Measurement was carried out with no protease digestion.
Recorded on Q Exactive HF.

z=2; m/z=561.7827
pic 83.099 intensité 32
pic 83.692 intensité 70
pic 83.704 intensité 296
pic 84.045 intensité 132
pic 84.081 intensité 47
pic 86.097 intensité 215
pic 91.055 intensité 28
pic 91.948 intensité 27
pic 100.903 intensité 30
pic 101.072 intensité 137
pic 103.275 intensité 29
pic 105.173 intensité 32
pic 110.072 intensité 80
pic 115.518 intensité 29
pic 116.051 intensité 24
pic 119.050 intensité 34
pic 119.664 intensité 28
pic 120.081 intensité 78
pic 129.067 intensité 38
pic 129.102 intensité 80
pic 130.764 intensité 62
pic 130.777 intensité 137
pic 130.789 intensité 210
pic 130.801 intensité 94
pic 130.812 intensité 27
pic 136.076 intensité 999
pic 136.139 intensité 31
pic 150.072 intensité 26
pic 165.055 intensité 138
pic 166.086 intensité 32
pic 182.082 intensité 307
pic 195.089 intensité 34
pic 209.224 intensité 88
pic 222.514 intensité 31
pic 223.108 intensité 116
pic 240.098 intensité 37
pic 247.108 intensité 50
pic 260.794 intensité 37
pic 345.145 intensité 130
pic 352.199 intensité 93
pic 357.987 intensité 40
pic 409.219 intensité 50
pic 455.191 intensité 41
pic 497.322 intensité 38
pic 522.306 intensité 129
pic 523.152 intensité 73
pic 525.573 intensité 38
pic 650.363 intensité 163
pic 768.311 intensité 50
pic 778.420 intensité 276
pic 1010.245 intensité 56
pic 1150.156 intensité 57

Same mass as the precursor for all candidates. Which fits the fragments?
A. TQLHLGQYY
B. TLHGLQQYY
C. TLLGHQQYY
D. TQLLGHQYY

Choice B (TLHGLQQYY). Matched b and y ions per candidate: 4 for A, 7 for B, 5 for C and 4 for D.

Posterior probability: 99%
What each peak is: 136.076 immonium Y, 182.082 y1, 778.420 b7, 86.097 immonium L/I, 650.363 b6, 101.072 immonium Q, 84.045 immonium Q-NH3, 345.145 y2, 522.306 b5, 352.199 b3, 110.072 immonium H, 409.219 b4, 455.191 y3-H2O, 195.089 int. HG